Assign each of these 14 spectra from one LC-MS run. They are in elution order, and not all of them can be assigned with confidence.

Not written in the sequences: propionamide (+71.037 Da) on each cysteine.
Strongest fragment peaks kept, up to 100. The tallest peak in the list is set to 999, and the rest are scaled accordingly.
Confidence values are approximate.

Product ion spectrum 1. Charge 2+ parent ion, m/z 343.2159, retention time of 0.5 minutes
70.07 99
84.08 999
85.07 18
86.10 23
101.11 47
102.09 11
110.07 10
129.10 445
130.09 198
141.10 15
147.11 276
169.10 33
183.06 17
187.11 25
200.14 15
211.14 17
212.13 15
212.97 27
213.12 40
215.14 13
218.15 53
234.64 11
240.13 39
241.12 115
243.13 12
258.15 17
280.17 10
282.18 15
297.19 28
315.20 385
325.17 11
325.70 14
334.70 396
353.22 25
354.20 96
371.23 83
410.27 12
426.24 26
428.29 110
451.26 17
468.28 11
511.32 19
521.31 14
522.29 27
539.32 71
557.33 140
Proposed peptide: unknown

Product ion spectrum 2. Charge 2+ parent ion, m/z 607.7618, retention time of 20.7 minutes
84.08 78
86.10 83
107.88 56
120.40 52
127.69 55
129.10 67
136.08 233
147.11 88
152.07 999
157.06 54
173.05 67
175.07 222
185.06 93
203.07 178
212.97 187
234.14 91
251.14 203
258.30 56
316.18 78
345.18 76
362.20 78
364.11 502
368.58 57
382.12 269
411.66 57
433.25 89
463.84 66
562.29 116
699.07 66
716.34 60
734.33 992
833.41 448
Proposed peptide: none found

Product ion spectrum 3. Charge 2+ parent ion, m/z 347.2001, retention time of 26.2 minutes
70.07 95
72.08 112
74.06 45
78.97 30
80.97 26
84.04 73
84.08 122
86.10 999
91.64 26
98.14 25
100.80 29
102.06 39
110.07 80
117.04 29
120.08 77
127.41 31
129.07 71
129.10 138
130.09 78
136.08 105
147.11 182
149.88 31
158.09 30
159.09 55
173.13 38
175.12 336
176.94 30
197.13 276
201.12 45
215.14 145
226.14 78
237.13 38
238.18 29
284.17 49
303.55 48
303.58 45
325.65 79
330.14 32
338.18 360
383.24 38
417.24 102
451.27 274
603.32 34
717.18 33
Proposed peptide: unknown

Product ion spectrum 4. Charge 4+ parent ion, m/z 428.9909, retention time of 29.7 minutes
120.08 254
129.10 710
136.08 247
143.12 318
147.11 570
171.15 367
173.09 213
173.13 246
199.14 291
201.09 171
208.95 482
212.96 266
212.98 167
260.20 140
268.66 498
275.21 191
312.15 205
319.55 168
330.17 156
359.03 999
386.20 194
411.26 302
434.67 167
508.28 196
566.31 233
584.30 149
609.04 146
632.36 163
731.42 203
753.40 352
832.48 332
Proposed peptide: EKQPVVAETVEEVKK, probability 0.98
Precursor mass error: -0.7 ppm
Share of listed intensity explained: 35%
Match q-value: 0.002
Order not fixed by the main ion series: E1-Q3, P4-V5, V6-E8, E11-V13
Assignments:
y1-H2O	129.10
y1	147.11
y2	275.21
int. ETV-H2O	312.15
int. ETV	330.17
b3	386.20
y9-NH3²⁺	508.28
y10²⁺	566.31
y5	632.36
y6	731.42
y7	832.48

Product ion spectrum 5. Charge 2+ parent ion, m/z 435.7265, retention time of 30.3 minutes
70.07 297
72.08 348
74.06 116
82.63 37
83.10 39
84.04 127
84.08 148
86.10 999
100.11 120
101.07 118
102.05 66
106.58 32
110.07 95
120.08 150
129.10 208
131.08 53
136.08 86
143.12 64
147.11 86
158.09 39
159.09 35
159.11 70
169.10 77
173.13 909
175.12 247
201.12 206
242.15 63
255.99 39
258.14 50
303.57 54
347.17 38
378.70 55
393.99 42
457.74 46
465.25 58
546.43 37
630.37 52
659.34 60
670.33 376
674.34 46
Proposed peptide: unknown

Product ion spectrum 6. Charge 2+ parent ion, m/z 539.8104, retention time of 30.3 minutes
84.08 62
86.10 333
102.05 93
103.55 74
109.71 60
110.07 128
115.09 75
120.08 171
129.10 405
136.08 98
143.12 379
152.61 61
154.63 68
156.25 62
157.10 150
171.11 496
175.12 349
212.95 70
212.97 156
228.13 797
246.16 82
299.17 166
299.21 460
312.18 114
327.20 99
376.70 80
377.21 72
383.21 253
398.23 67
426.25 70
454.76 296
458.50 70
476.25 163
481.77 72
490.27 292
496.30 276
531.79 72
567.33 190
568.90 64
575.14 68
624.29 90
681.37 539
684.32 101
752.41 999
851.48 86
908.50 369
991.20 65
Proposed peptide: no peptide assigned

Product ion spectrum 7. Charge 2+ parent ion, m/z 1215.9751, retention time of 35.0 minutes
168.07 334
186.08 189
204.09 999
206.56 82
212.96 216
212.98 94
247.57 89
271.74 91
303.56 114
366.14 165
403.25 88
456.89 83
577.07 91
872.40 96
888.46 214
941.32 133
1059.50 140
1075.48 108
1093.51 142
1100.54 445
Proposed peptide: not identified

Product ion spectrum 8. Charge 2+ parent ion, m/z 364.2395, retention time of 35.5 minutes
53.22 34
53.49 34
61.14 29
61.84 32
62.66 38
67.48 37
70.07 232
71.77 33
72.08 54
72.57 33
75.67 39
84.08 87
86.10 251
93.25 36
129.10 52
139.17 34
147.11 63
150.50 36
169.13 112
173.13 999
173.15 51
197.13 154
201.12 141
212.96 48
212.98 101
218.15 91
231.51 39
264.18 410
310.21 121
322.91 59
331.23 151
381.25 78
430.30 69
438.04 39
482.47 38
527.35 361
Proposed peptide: SIPVLAK, probability 0.85; something else, probability 0.15
Precursor mass error: +0.6 ppm
Share of listed intensity explained: 81%
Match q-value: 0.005
Order not fixed by the main ion series: S1-I2
Assignments:
imm P	70.07
imm V	72.08
imm K-NH3	84.08
imm L/I	86.10
y1-H2O	129.10
y1	147.11
int. PV-CO	169.13
a2	173.13
int. PV	197.13
b2	201.12
y2	218.15
y5²⁺	264.18
int. IPV	310.21
y3	331.23
int. PVLA	381.25
y4	430.30
y5	527.35

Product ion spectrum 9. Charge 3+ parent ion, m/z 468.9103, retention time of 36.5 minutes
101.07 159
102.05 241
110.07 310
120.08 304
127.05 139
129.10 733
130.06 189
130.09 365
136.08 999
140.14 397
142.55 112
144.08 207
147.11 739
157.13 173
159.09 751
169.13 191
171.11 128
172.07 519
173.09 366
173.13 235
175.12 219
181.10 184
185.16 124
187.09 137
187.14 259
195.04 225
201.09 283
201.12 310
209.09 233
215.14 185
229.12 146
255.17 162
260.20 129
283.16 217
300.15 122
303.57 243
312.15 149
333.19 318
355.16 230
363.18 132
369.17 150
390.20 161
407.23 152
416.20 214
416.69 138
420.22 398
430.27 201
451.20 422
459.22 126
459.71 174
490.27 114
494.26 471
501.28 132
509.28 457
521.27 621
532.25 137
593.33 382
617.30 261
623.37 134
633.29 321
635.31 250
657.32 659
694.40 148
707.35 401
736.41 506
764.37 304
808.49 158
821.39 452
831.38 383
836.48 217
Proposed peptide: KNFGTSLYSM[Oxidation]IK, probability 0.90
Precursor mass error: -2.0 ppm
Share of listed intensity explained: 31%
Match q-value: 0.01
Order not fixed by the main ion series: K1-S6
Assignments:
imm F	120.08
y1-H2O	129.10
y1-NH3	130.09
imm Y	136.08
y1	147.11
y2	260.20
y3-NH3	390.20
y3	407.23
y7-H2O²⁺	420.22
y4-CH4SO	430.27
y4	494.26
y5-CH4SO	593.33
b6-H2O	617.30
b6	635.31
y5	657.32

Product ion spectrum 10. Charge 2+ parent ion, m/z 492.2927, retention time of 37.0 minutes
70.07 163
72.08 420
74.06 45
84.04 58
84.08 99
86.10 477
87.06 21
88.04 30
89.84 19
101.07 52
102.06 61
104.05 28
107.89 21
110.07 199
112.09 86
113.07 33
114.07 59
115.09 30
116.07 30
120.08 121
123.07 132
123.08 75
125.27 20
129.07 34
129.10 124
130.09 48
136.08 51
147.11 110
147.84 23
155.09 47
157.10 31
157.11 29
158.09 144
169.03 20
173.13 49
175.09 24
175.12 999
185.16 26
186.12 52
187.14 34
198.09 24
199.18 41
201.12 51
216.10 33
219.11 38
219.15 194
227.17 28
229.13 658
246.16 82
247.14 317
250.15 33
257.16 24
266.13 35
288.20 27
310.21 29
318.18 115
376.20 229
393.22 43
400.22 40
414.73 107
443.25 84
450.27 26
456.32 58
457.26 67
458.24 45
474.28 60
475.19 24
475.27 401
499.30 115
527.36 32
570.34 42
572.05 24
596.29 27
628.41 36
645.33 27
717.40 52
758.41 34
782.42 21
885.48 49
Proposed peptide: not identified

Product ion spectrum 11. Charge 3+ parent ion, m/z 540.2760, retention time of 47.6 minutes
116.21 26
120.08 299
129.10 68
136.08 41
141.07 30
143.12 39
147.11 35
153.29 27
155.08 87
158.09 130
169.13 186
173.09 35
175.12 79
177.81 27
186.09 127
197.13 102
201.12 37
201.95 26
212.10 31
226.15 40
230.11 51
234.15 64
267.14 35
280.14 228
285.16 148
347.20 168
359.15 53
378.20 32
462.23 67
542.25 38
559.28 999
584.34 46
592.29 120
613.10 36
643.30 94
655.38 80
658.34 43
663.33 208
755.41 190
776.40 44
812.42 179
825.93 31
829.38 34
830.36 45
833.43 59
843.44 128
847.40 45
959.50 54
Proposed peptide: no confident match
Some peaks fit a peptide that may have been co-isolated: KADIGVAMGIAGSDVSK (3+, m/z 540.29): y1 147.11, y2 234.15, b6 584.34, y6 592.29, b7 655.38, y7 663.33, y9 833.43, b9 843.44

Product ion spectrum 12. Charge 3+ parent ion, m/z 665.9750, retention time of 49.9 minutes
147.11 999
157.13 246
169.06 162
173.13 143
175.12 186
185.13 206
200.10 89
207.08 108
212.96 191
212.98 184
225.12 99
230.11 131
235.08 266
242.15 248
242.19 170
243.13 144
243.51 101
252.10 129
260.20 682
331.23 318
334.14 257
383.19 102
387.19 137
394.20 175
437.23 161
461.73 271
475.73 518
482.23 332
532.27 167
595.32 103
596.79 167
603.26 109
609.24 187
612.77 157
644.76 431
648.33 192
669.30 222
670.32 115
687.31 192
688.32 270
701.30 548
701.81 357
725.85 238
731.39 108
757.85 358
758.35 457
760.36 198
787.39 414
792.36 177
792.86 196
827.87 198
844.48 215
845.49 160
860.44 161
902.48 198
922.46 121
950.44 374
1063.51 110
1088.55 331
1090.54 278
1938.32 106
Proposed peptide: unidentified

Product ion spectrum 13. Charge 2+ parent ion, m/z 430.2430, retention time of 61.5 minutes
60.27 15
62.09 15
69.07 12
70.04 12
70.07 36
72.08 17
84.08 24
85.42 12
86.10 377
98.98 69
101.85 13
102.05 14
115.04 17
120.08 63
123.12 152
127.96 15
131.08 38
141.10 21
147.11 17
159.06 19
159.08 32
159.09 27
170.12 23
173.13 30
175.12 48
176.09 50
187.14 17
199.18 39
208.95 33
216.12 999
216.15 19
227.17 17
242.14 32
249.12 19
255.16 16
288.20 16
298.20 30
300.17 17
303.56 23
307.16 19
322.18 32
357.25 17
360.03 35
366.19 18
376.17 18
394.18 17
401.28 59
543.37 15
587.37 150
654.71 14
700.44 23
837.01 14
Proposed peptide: unassigned

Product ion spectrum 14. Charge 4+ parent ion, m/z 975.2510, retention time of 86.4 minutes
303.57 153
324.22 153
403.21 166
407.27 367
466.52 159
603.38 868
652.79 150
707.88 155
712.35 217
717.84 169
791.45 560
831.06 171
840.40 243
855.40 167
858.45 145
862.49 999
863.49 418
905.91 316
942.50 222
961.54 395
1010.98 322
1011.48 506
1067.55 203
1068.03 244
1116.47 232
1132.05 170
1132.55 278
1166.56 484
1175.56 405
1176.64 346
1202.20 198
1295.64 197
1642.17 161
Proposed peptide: unassigned

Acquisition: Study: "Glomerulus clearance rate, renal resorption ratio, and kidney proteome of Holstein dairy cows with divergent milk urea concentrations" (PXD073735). Sample source (organism): Bos taurus. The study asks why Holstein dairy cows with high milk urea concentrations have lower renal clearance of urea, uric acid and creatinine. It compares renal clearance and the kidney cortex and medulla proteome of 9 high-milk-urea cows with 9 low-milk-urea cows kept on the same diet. Recorded for this sample: strain: German Holstein; material: kidney cortex and medulla; medium: total mixed ration, 15% crude protein. The proteins were cleaved with trypsin. MS/MS acquired on Q Exactive HF.